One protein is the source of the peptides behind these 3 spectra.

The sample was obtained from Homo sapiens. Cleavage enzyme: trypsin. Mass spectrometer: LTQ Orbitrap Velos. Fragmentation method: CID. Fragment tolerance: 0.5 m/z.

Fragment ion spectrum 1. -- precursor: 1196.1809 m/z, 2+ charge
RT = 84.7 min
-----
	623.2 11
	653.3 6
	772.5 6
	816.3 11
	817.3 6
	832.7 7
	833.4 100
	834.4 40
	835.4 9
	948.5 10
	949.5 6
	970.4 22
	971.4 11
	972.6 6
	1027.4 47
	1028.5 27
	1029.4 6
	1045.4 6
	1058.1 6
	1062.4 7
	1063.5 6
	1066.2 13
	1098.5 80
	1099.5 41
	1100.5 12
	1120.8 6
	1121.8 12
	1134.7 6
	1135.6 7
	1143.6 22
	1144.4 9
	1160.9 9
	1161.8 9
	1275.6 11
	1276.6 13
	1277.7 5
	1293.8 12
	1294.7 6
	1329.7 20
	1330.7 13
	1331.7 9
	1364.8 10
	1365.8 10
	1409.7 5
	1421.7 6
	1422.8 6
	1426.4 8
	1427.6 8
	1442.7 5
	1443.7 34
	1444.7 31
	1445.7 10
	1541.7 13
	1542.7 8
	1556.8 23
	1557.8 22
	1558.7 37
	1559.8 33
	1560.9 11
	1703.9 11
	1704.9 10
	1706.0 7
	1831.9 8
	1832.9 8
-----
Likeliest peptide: K(+4.03)QGLEQFINK(+4.03)VAGHPLAQNER(+6.02), probability 0.99
Peak annotations:
- 623.2: y5
- 816.3: y7-NH3
- 833.4: y7
- 834.4: y7 isotope
- 948.5: b8
- 949.5: b8 isotope
- 970.4: y8
- 971.4: y8 isotope
- 1027.4: y9
- 1028.5: y9 isotope
- 1045.4: b9-NH3
- 1062.4: b9
- 1063.5: b9 isotope
- 1066.2: y19^2+
- 1098.5: y10
- 1099.5: y10 isotope
- 1275.6: b11-H2O
- 1276.6: b11-NH3
- 1277.7: b11-NH3 isotope
- 1293.8: b11
- 1294.7: b11 isotope
- 1329.7: y12
- 1330.7: y12 isotope
- 1364.8: b12
- 1421.7: b13
- 1422.8: b13 isotope
- 1443.7: y13
- 1444.7: y13 isotope
- 1541.7: b14-NH3
- 1542.7: b14-NH3 isotope
- 1556.8: y14
- 1557.8: y14 isotope
- 1558.7: b14
- 1559.8: b14 isotope
- 1703.9: y15
- 1704.9: y15 isotope
- 1831.9: y16
- 1832.9: y16 isotope

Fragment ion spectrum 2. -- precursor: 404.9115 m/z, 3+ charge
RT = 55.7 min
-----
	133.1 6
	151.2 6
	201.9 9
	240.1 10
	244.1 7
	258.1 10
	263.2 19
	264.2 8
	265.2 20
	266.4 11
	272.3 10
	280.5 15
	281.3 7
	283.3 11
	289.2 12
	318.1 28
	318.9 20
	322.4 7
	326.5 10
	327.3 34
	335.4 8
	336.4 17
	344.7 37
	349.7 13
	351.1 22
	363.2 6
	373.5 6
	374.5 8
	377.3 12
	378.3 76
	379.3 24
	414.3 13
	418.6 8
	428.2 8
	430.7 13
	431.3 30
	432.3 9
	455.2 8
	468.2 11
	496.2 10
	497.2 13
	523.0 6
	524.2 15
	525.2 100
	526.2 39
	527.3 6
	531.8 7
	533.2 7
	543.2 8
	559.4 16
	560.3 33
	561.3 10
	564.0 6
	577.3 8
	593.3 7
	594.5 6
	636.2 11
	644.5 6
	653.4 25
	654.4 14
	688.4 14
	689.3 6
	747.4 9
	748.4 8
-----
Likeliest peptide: K(+4.03)QGLEQFINK(+4.03), probability 0.99
Peak annotations:
- 151.2: y1
- 244.1: b2-NH3
- 263.2: y4^2+
- 265.2: y2
- 318.1: b3
- 327.3: y5^2+
- 344.7: b6^2+
- 378.3: y3
- 379.3: y3 isotope
- 414.3: b4-NH3
- 431.3: b4
- 432.3: b4 isotope
- 525.2: y4
- 526.2: y4 isotope
- 560.3: b5
- 561.3: b5 isotope
- 653.4: y5
- 654.4: y5 isotope
- 688.4: b6
- 689.3: b6 isotope

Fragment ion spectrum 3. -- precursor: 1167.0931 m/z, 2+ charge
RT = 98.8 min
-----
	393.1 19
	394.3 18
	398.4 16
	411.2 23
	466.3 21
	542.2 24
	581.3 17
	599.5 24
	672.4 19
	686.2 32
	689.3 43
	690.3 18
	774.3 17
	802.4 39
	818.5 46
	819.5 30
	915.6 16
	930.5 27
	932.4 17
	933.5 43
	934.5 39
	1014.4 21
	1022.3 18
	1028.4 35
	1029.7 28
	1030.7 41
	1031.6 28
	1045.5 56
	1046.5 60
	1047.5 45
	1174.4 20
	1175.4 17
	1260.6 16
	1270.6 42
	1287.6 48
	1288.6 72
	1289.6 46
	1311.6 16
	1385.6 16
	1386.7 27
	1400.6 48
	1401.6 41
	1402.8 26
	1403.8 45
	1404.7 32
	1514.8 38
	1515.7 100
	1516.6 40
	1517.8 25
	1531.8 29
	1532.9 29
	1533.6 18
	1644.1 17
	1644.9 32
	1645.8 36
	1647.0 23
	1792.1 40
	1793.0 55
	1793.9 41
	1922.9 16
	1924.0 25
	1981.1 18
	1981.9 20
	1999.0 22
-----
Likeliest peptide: C(+57.02)LHMFLQDEIIDK(+4.03)SYTPSK(+4.03), probability 0.99
Peak annotations:
- 393.1: b3-H2O
- 411.2: b3
- 542.2: b4
- 581.3: y5-H2O
- 599.5: y5
- 686.2: y6
- 689.3: b5
- 690.3: b5 isotope
- 774.3: a6
- 802.4: b6
- 818.5: y7
- 819.5: y7 isotope
- 915.6: y8-H2O
- 930.5: b7
- 933.5: y8
- 1028.4: b8-NH3
- 1030.7: y17^2+
- 1045.5: b8
- 1046.5: y9
- 1047.5: y9 isotope
- 1174.4: b9
- 1175.4: b9 isotope
- 1287.6: b10
- 1288.6: y11
- 1289.6: y11 isotope
- 1386.7: y12-NH3
- 1400.6: b11
- 1401.6: b11 isotope
- 1403.8: y12
- 1404.7: y12 isotope
- 1515.7: b12
- 1516.6: b12 isotope
- 1531.8: y13
- 1532.9: y13 isotope
- 1644.9: y14
- 1645.8: y14 isotope
- 1792.1: y15
- 1793.0: y15 isotope
- 1922.9: y16
- 1999.0: b16

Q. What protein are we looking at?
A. Sorting nexin-3 (SNX3, O60493).

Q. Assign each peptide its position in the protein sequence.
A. KQGLEQFINK (119-128), KQGLEQFINKVAGHPLAQNER (119-139), CLHMFLQDEIIDKSYTPSK (140-158).

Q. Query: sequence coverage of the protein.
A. 40 of 162 residues, which is 25%.